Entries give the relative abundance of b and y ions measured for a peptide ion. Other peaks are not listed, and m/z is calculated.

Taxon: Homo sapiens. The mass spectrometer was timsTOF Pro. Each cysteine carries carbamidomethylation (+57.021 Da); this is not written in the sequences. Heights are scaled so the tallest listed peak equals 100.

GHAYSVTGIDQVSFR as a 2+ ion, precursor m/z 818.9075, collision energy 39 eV
[266.125, 29] = b3
[409.219, 66] = y3
[429.188, 47] = b4
[508.288, 24] = y4
[516.220, 38] = b5
[615.289, 24] = b6
[636.346, 38] = y5
[716.336, 34] = b7
[751.373, 48] = y6
[773.358, 41] = b8
[864.457, 23] = y7
[886.442, 32] = b9
[921.479, 100] = y8
[1001.469, 31] = b10
[1022.527, 37] = y9
[1121.595, 24] = y10
[1208.627, 40] = y11
[1228.596, 29] = b12
[1371.690, 9] = y12
[1442.727, 9] = y13

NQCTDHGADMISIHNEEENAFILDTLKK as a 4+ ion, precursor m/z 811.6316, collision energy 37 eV
[388.292, 84] = y3
[489.305, 99] = y8^2
[489.340, 76] = y4
[604.366, 68] = y5
[717.451, 83] = y6
[813.294, 50] = b7
[830.535, 61] = y7
[832.430, 76] = y14^2
[957.502, 71] = y16^2
[976.897, 73] = b17^2
[977.603, 100] = y8
[999.358, 26] = b9
[1001.018, 52] = y17^2
[1098.439, 52] = b19^2
[1133.958, 93] = b20^2
[1162.683, 32] = y10

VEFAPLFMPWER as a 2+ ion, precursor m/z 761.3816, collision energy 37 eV
[376.187, 69] = b3
[587.294, 84] = y4
[718.334, 67] = y5
[865.403, 47] = y6
[978.487, 20] = y7
[1075.539, 100] = y8
[1146.576, 26] = y9
[1293.645, 60] = y10
[1422.688, 10] = y11

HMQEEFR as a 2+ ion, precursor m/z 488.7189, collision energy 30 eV
[269.107, 26] = b2
[322.187, 70] = y2
[397.165, 57] = b3
[451.230, 50] = y3
[526.208, 41] = b4
[580.273, 48] = y4
[655.250, 85] = b5
[708.331, 90] = y5
[802.319, 49] = b6
[839.372, 100] = y6

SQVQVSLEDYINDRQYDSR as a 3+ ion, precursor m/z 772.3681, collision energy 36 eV
[443.225, 25] = b4
[665.313, 32] = y10^2
[722.826, 68] = y11^2
[824.401, 21] = y6
[843.890, 38] = y13^2
[871.452, 34] = b8
[887.406, 100] = y14^2
[888.432, 71] = b15^2
[936.940, 56] = y15^2
[986.479, 26] = b9
[1050.503, 37] = y17^2
[1053.471, 33] = y8

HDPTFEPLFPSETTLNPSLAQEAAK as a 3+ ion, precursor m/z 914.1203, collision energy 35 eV
[289.187, 24] = y3
[418.230, 4] = y4
[457.751, 52] = y9^2
[514.772, 47] = y10^2
[542.759, 37] = b9^2
[546.288, 21] = y5
[591.285, 32] = b10^2
[598.262, 35] = b5
[617.325, 42] = y6
[699.322, 45] = b12^2
[727.305, 33] = b6
[730.409, 58] = y7
[824.357, 11] = b7
[828.926, 36] = y16^2
[902.460, 55] = y17^2
[914.494, 100] = y9
[937.441, 40] = b8
[962.460, 39] = b17^2
[1028.537, 39] = y10
[1084.510, 55] = b9
[1141.621, 24] = y11
[1162.066, 35] = b21^2
[1268.595, 32] = b11
[1343.717, 17] = y13
[1397.637, 20] = b12
[1559.791, 31] = y15

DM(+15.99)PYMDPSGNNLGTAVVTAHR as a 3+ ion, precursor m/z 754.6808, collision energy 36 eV
[312.178, 51] = y2
[377.222, 55] = y7^2
[427.746, 70] = y8^2
[456.257, 39] = y9^2
[484.263, 70] = y4
[523.186, 35] = b4
[583.331, 28] = y5
[654.226, 23] = b5
[682.399, 40] = y6
[698.868, 100] = y14^2
[747.395, 74] = y15^2
[753.437, 52] = y7
[769.253, 30] = b6
[804.908, 51] = y16^2
[854.484, 45] = y8
[911.506, 92] = y9
[1024.590, 24] = y10
[1124.402, 14] = b10
[1138.633, 24] = y11
[1238.445, 42] = b11
[1493.782, 40] = y15